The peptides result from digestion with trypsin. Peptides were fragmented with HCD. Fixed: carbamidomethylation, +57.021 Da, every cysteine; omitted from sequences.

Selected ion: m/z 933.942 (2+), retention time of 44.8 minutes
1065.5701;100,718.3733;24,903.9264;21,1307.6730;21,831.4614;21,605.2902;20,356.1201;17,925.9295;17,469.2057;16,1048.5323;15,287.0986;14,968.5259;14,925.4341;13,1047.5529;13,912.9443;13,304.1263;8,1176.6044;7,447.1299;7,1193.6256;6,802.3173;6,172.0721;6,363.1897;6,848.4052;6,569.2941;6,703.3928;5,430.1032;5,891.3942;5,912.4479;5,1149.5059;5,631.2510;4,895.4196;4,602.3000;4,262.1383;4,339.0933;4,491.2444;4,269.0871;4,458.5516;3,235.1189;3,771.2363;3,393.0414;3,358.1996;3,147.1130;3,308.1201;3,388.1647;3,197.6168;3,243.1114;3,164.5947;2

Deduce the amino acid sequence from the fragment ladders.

For the precursor at m/z 933.942 in charge state 2+, the neutral mass is 1865.869 Da.

y series, C-terminal end first, starting from the mass of water plus a proton (19.018):
y1 147.1130: +128.0952 = K
y2 262.1383: +115.0253 = D
y3 363.1897: +101.0514 = T
y4 491.2444: +128.0547 = Q
y5 605.2902: +114.0458 = N
y6 718.3733: +113.0831 = L/I
y7 831.4614: +113.0881 = L/I
y8 968.5259: +137.0645 = H
y9 1065.5701: +97.0442 = P
y10 1193.6256: +128.0555 = Q
y11 1307.6730: +114.0474 = N
MH+ exceeds the last y ion by 559.20, corresponding to unidentified residues

We read the b series from the N-terminus, starting from a proton (1.007):
b ion 172.0721: +171.0648 = a gap that may be G + N (this step gives no order)
b ion 287.0986: +115.0265 = D
b ion 447.1299: +160.0313 = C(+57.02)
b ion 802.3173: +355.1874 = unidentified residues
b ion 1149.5059: +347.1886 = unidentified residues

The complement of y 1307.6730 lies 113.08 from b 447.1299: L/I

That gives <171.0648>DCLNQPHLLNQTDK; these steps do not settle the rest. Any L could be I.

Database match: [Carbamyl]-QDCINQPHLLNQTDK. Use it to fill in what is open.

Gap 171.0648 -> [Carbamyl]-Q (171.064)
Its calculated mass is 1865.869 Da, and the precursor gives 1865.869.

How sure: very high
Matched peaks: 147.1130 [y1] | 172.0721 [b1] | 235.1189 [int. PH] | 243.1114 [int. NQ] | 262.1383 [y2] | 269.0871 [b2-H2O] | 287.0986 [b2] | 363.1897 [y3] | 388.1647 [int. CIN] | 430.1032 [b3-NH3] | 447.1299 [b3] | 491.2444 [y4] | 605.2902 [y5] | 703.3928 [int. PHLLNQ] | 718.3733 [y6] | 802.3173 [b6] | 831.4614 [y7] | 848.4052 [y14++] | 925.4341 [prec-NH3++] | 925.9295 [prec-NH3++ 13C] | 968.5259 [y8] | 1047.5529 [y9-H2O] | 1048.5323 [y9-NH3] | 1065.5701 [y9] | 1149.5059 [b9] | 1176.6044 [y10-NH3] | 1193.6256 [y10] | 1307.6730 [y11]